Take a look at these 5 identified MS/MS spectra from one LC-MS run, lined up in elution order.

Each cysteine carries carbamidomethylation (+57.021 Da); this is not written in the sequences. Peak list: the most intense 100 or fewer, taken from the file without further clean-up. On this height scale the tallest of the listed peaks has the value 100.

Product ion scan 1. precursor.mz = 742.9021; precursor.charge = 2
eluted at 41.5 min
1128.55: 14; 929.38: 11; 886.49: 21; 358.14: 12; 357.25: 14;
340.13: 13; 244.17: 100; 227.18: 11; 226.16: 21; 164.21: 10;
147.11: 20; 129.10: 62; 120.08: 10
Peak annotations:
ion	m/z
y1-H2O	129.10
y1	147.11
y2-H2O	226.16
y2	244.17
b3-H2O	340.13
y3	357.25
b3	358.14
y8	886.49
b10	1128.55
Likeliest peptide: ENNLKEVSVDIPK (0.90)
Theoretical neutral mass: 1483.7882 Da; Backbone bonds with an ion: 5 of 12

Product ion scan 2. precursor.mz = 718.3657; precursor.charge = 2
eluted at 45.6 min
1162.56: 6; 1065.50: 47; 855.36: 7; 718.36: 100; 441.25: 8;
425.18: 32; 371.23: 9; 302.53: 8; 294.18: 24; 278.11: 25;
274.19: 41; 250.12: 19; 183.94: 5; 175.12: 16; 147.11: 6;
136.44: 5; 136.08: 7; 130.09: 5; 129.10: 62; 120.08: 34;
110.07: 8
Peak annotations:
ion	m/z
Y immonium	136.08
y1	175.12
y2	274.19
b3	371.23
p(2+)	718.36
y7	855.36
y9	1065.50
b10	1162.56
Likeliest peptide: KLEPLYMGDDVR (0.90)
Theoretical neutral mass: 1434.7177 Da; Backbone bonds with an ion: 4 of 11

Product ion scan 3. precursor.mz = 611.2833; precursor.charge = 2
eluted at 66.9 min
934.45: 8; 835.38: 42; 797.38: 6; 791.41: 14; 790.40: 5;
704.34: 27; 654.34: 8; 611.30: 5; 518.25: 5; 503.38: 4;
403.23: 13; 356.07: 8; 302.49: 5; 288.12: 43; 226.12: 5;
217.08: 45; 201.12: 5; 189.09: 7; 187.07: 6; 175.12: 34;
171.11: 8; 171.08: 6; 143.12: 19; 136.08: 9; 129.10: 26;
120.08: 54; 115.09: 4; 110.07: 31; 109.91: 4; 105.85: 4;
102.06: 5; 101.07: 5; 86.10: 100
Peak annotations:
ion	m/z
L/I immonium	86.10
internal AV-CO	143.12
internal AV	171.11
y1	175.12
internal DA	187.07
a2	189.09
b2	217.08
b3	288.12
y3	403.23
y4	518.25
y5	704.34
y6	835.38
y7	934.45
Likeliest peptide: TDAVMWDIDR (0.99)
Theoretical neutral mass: 1220.5496 Da; Backbone bonds with an ion: 7 of 9

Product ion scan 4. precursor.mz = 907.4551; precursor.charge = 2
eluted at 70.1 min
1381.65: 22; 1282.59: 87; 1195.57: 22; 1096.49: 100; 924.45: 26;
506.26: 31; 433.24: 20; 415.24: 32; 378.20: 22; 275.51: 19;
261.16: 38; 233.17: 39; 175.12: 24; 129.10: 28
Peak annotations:
ion	m/z
y1-H2O	129.10
a2	233.17
b2	261.16
y4	378.20
b4-H2O	415.24
b4	433.24
y6	506.26
y10	924.45
y12	1096.49
y13	1195.57
y14	1282.59
y15	1381.65
Likeliest peptide: FLATVSVGDVSMTGAGSSK (0.90)
Theoretical neutral mass: 1812.8928 Da; Backbone bonds with an ion: 8 of 18

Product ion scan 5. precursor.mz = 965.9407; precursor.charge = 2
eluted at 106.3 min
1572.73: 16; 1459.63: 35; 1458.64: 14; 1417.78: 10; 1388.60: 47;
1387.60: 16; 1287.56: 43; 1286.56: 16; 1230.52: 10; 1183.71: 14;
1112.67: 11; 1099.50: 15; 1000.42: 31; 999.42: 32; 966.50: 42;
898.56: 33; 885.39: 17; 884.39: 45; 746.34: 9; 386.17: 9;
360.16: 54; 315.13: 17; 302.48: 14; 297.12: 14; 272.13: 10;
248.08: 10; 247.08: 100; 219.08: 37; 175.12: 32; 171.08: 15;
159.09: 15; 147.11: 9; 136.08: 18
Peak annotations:
ion	m/z
y1	175.12
a2	219.08
b2	247.08
b2 M+1	248.08
internal VDG	272.13
b3	360.16
y8	884.39
y8 M+1	885.39
y9	999.42
y9 M+1	1000.42
y12	1286.56
y13	1387.60
y14	1458.64
Likeliest peptide: DMILATGMVDGMESSFAR (0.90)
Theoretical neutral mass: 1929.8635 Da; Backbone bonds with an ion: 8 of 17

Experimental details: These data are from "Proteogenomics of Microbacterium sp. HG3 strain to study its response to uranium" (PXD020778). Species of origin: Microbacterium sp. Digestion was done with trypsin. Analysis was carried out on Q Exactive HF.